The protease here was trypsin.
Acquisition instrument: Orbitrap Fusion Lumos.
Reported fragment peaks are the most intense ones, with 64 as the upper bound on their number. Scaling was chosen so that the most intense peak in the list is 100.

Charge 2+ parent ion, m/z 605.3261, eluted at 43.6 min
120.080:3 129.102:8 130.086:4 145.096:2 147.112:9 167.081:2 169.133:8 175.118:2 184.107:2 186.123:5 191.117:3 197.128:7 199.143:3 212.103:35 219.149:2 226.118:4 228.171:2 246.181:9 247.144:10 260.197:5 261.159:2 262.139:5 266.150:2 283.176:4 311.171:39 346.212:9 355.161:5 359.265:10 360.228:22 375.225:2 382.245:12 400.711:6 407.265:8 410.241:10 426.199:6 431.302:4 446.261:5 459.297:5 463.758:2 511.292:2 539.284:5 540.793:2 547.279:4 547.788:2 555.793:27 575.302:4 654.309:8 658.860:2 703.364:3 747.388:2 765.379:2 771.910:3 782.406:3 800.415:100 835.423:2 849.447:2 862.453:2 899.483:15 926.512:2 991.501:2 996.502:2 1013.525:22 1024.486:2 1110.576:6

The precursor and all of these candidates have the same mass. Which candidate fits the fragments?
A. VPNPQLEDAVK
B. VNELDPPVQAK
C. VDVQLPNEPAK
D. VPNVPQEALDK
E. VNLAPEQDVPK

The answer is D, VPNVPQEALDK. Matched ions (b and y): 8 for A, 5 for B, 3 for C, 16 for D and 3 for E.

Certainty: almost certain, 99%
Peak labels:
| m/z | ion |
|---|---|
| 147.112 | y1 |
| 262.139 | y2 |
| 375.225 | y3 |
| 446.261 | y4 |
| 575.302 | y5 |
| 703.364 | y6 |
| 800.415 | y7 |
| 400.711 | y7++ |
| 899.483 | y8 |
| 1013.525 | y9 |
| 1110.576 | y10 |
| 555.793 | y10++ |
| 197.128 | b2 |
| 311.171 | b3 |
| 410.241 | b4 |
| 835.423 | b8 |
| 129.102 | y1-H2O |
| 130.086 | y1-NH3 |
| 782.406 | y7-H2O |
| 996.502 | y9-NH3 |
| 547.279 | y10-NH3++ |
| 169.133 | a2 |
| 283.176 | a3 |
| 382.245 | a4 |
| 184.107 | int. PN-CO |
| 212.103 | int. PN |
| 226.118 | int. PQ |
| 355.161 | int. PQE |
| 426.199 | int. PQEA |
| 539.284 | int. PQEAL |
| 654.309 | int. PQEALD |